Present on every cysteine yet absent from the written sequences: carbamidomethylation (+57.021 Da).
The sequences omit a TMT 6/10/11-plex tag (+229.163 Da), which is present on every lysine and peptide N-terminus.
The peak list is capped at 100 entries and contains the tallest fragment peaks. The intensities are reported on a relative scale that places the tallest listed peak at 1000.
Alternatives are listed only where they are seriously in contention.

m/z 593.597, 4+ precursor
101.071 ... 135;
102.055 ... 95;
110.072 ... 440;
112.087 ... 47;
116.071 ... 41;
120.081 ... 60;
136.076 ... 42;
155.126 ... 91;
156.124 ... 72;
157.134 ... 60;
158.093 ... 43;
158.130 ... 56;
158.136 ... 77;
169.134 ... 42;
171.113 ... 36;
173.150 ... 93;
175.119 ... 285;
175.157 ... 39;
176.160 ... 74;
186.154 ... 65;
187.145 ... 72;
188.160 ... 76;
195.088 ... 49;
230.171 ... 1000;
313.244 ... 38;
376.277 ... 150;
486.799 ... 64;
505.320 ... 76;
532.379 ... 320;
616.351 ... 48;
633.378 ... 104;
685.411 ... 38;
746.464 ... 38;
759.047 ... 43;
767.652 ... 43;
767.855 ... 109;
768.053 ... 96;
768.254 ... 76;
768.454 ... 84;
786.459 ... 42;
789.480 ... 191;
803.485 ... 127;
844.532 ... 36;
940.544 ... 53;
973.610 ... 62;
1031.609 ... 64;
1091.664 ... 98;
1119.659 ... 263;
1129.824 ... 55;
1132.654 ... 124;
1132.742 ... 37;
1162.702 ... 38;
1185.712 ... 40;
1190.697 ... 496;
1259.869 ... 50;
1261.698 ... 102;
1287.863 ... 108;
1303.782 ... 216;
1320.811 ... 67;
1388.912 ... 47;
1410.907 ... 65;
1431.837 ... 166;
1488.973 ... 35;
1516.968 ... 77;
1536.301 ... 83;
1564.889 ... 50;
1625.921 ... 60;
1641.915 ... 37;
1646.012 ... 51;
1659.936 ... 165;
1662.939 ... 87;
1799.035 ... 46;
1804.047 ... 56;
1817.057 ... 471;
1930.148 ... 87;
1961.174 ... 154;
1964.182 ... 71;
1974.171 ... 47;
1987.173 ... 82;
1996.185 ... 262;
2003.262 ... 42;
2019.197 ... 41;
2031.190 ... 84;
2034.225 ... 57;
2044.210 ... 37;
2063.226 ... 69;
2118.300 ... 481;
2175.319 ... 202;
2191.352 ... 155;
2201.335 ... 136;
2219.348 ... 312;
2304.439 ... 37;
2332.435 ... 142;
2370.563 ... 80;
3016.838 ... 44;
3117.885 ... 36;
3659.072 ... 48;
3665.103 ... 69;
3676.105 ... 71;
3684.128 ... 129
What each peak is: y1 = 376.277; y2 = 505.320; y3 = 633.378; y4 = 746.464; y5 = 803.485; y6 = 940.544; b3 = 844.532; b5^2 = 486.799; b6 = 1119.659; b7 = 1190.697; b8 = 1303.782; b9 = 1431.837; b11 = 1625.921; y3-NH3 = 616.351; y5-NH3 = 786.459; a6 = 1091.664; a7 = 1162.702; imm. Q = 101.071; imm. E = 102.055; imm. H = 110.072; imm. F = 120.081; tag ion = 230.171
Putative IDs:
1. KQEAGFALQHGLQEK, 99%
Formula: C98[13C]12H178N25[15N]3O29
Intensity explained: 34%
Bond coverage: 11 of 14
Protein match: Nesprin-2 (SYNE2, Q8WXH0)
Position in protein: 2164-2178
Organism: Homo sapiens
Stretches of unproven order: K1-E3, A4-G5

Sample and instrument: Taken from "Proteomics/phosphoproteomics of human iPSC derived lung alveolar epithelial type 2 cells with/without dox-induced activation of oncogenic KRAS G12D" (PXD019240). The sample originates from Homo sapiens. The digestion used trypsin. Mass spectrometer used: Q Exactive HF-X. The peak lists were processed by MaxQuant, which moves fragments of known charge to their 1+ m/z.